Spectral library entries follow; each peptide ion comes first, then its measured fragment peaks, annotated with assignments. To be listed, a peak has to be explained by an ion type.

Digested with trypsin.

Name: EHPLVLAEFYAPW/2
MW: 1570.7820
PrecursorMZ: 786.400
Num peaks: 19
102.06 2 a1
110.07 4 Imm-H
120.08 11 Imm-F
136.08 18 Imm-Y
159.09 5 Imm-W
183.15 4 PL-CO internal
205.10 6 y1
211.15 5 PL internal
249.10 3 b2-H2O
267.11 5 b2
302.15 100 y2
310.22 4 PLV internal
373.19 4 y3
477.25 6 b4
576.32 10 b5
889.48 22 b8
1018.54 4 b9-H2O
1036.55 12 b9
1270.65 12 b11
Certainty: secure, 99%